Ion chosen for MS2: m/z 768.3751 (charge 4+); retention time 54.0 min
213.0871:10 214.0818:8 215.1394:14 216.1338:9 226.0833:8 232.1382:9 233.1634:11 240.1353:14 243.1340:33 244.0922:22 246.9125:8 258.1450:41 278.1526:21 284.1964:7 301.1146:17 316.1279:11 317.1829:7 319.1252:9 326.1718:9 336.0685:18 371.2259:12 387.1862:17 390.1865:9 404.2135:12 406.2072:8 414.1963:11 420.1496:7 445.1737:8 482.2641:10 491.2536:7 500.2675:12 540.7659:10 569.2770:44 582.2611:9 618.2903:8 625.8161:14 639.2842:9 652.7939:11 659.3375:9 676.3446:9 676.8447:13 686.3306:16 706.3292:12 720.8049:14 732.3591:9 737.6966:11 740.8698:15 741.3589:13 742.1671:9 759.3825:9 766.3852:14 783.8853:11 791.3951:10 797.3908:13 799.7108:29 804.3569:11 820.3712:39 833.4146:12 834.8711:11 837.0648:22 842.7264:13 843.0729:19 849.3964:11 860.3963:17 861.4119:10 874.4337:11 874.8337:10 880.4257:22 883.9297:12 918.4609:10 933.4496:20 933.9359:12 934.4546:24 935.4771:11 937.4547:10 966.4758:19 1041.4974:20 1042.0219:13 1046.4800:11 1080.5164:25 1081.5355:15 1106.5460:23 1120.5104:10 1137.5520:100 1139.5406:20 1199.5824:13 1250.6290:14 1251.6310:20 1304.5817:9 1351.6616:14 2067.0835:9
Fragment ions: 278.1526: y2 +MK | 406.2072: y3 +Q | 569.2770: y4 +Y | 706.3292: y5 +H | 820.3712: y6 +N | 933.4496: y7 +L | 1080.5164: y8 +F | 540.7659: y8^2 | 1137.5520: y9 +G | 1250.6290: y10 +L | 625.8161: y10^2 | 1351.6616: y11 +T | 676.3446: y11^2 | 740.8698: y12^2 +E | 797.3908: y13^2 +L | 933.9359: y16^2 +SDA | 1041.4974: y18^2 +SK | 737.6966: y19^3 +E | 799.7108: y20^3 +W | 842.7264: y21^3 +E | 880.4257: y22^3 +L | 319.1252: b4 | 860.3963: b16^2 | 1251.6310: b23^2 | 1120.5104: y9-17 | 732.3591: y12-17^2 | 244.0922: b3-18 | 301.1146: b4-18 | 414.1963: b5-18 | 258.1450: SGL internal | 284.1964: GLL internal | 371.2259: SGLL internal | 387.1862: SDAL internal | 676.8447: y11^2 isotope
Peptide candidates:
  SSSGLLEWESKSDALETLGFLNHYQMK 99%
Modified residues: none
Monoisotopic mass: 3069.4754 Da
Precursor error: -1.3 ppm
Bonds covered: 19 of 26
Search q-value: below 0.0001
Protein: Heterogeneous nuclear ribonucleoprotein L (HNRNPL, P14866)
Position in protein: 542-568
Observed mass: 3069.471 Da
Residues the ladder does not order: S1-G4, S10-K11, S12-A14, M26-K27

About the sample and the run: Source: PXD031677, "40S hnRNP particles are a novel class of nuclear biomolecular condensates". Taxon: Homo sapiens. The enzyme used for digestion was trypsin.